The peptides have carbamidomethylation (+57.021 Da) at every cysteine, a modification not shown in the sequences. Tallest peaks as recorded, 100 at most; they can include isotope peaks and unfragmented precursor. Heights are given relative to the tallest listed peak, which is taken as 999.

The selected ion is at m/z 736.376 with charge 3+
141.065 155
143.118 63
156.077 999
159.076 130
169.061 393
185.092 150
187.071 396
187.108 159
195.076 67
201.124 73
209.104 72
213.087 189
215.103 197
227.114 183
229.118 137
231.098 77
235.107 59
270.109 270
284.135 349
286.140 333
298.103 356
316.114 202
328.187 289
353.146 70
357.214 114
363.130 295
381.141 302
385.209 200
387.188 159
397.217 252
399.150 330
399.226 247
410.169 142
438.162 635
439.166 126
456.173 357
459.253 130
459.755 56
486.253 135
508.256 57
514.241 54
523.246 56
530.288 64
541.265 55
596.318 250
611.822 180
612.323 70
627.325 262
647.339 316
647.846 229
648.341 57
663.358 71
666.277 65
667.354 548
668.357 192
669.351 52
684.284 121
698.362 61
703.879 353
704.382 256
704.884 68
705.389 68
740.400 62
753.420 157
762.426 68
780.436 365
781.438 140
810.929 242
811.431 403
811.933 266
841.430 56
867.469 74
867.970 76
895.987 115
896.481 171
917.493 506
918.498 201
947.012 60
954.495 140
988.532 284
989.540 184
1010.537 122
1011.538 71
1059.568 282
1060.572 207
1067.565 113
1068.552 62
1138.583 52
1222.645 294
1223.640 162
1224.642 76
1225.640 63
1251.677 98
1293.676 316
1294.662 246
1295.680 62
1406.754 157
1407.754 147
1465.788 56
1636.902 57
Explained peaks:
ion	m/z
y1	156.077
y7	667.354
y9	917.493
y16(2+)+i	811.431
b2	187.071
b2-H2O	169.061
y8	780.436
b5-H2O	456.173
b3-H2O	298.103
y14(2+)	703.879
y3	284.135
int. GID	286.140
b4-H2O	399.150
y13(2+)	647.339
y13	1293.676
y12	1222.645
int. IDV	328.187
y10	988.532
y11	1059.568
y16(2+)+2i	811.933
y14(2+)+i	704.382
y4	397.217
y6	596.318
int. DVIA	399.226
y16(2+)	810.929
y13(2+)+i	647.846
y11+i	1060.572
b3	316.114
y9+i	918.498
int. GIDV	385.209
int. DV	215.103
y7+i	668.357
int. ET-H2O	213.087
y10+i	989.540
y2	227.114
y12(2+)	611.822
y18(2+)+i	896.481
y12+i	1223.640
int. DV-CO	187.108
int. TGID	387.188
y15(2+)	753.420
y14	1406.754
y14+i	1407.754
y8+i	781.438
int. ID	229.118
y10-NH3(2+)	486.253
y9(2+)	459.253
a2	159.076
b7-H2O	684.284
y18(2+)	895.987
int. ET	231.098
y17(2+)+i	867.970
y12+2i	1224.642
y17(2+)	867.469
int. ID-CO	201.124
y2-H2O	209.104
y12(2+)+i	612.323
y14(2+)+2i	704.884
y14(2+)+3i	705.389
y11(2+)	530.288
y12+3i	1225.640
int. AY	235.107
y5-NH3	508.256
y9(2+)+i	459.755
Candidate: EGETGIDVIAYAAHIAAQLGAH (99%)
Chemical formula: C97H151N27O32; Calculated monoisotopic mass: 2206.1018 Da; Matched intensity: 76%; Bonds covered: 19 of 21; Neutral mass: 2206.106 Da

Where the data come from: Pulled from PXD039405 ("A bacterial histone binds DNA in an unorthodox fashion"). Recorded for this sample: organism: Bdellovibrio bacteriovorus; material: cells; extract: whole cell extract; method: Q Exactive, HCD, 120 min gradient. The peptides result from digestion with trypsin. How were the ions fragmented? By HCD.